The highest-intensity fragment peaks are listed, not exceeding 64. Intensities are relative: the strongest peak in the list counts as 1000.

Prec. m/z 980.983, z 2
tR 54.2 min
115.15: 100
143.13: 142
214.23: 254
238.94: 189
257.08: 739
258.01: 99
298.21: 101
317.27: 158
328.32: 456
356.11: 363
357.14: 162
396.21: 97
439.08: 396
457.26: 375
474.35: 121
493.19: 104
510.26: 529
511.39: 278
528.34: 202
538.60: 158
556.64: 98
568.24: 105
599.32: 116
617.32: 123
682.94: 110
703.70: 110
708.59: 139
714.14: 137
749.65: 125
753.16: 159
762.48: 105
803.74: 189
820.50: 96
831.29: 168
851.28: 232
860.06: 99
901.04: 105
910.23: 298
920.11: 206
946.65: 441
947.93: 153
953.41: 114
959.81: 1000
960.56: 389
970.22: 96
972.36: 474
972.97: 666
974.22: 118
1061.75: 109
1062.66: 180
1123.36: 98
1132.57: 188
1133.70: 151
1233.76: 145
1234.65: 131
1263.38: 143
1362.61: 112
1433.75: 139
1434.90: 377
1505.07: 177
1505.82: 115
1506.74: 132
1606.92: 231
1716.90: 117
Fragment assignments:
317.27 → y(3) +AVK
831.29 → y(8)
946.65 → y(9) +D
1061.75 → y(10) +D
1132.57 → y(11) +A
1233.76 → y(12) +T
617.32 → y(12)^2
1362.61 → y(13) +E
1433.75 → y(14) +A
753.16 → y(15)^2 +A
803.74 → y(16)^2 +T
910.23 → y(18)^2 +NV
143.13 → b(1) +(+43.01)-V
257.08 → b(2) +N
356.11 → b(3) +V
457.26 → b(4) +T
528.34 → b(5) +A
599.32 → b(6) +A
708.59 → y(14)-H2O^2
238.94 → b(2)-H2O
439.08 → b(4)-H2O
510.26 → b(5)-H2O
115.15 → a(1)
328.32 → a(3)
972.36 → p-H2O^2
1133.70 → y(11)+i
1234.65 → y(12)+i
First choice: (+43.01)-VNVTAAETADDASRAEAVK (90%)
PTMs: carbamylation on the N-terminus | Calculated monoisotopic mass: 1959.9498 Da | Explained intensity: 49% | Cleavages seen: 12 of 18 | Order not shown by the fragments: A12-E16, A17-K19

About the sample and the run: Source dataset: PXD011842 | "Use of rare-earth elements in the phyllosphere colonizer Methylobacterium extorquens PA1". Organism: Methylorubrum extorquens PA1. Sample details: strain: PA1; material: bacterial cells. For digestion, trypsin was used. Fragmentation by HCD; spectra measured on Orbitrap Fusion. Fragment m/z values are accurate only to about 0.5.